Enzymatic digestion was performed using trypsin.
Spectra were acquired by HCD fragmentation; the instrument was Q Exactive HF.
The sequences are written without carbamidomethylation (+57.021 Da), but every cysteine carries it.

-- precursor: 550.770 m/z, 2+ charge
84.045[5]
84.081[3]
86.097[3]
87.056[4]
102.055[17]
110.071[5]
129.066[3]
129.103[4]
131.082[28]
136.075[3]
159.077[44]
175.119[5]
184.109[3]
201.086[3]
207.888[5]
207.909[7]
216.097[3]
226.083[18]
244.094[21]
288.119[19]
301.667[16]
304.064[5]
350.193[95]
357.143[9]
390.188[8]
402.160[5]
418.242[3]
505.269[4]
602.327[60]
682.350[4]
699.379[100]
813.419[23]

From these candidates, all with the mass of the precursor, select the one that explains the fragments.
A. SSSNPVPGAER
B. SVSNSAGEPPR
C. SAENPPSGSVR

C - SAENPPSGSVR. b and y ion matches: 1 for A, 1 for B and 11 for C.

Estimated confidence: 0.99
Assignments: 699.38 -> y7, 350.19 -> y7(2+), 602.33 -> y6, 159.08 -> b2, 131.08 -> a2, 813.42 -> y8, 244.09 -> internal EN, 288.12 -> b3, 226.08 -> internal EN-H2O, 102.06 -> immonium E, 301.67 -> y6(2+), 402.16 -> b4, 84.05 -> immonium E-H2O, 175.12 -> y1, 682.35 -> y7-NH3, 505.27 -> y5, 87.06 -> immonium N, 418.24 -> y4, 216.10 -> internal EN-CO, 201.09 -> internal AE